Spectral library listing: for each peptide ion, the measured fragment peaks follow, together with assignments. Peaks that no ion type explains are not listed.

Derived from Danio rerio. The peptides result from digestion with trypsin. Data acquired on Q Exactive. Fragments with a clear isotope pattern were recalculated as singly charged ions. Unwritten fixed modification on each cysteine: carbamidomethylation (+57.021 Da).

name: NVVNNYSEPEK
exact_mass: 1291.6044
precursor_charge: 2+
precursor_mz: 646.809
mz_array: [102.055, 129.102, 130.086, 136.076, 147.113, 186.123, 199.107, 214.118, 227.102, 373.209, 589.280, 980.426, 1079.503]
intensity_array: [18, 51, 27, 58, 57, 100, 8, 51, 13, 36, 11, 31, 53]
annotation: ["immonium E", "y1-H2O", "y1-NH3", "immonium Y", "y1", "a2", "int(EP-CO)", "b2", "int(EP)", "y3", "y5", "y8", "y9"]
Probability: 0.99

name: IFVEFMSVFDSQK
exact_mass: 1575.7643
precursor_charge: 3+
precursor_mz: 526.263
mz_array: [104.053, 120.081, 129.102, 147.113, 233.166, 261.160, 362.203, 376.186, 477.233, 624.295, 810.394]
intensity_array: [23, 100, 14, 15, 11, 13, 18, 8, 9, 35, 18]
annotation: ["immonium M", "immonium F", "y1-H2O", "y1", "a2", "b2", "y3", "int(FVE)", "y4", "y5", "y7"]
Probability: 0.99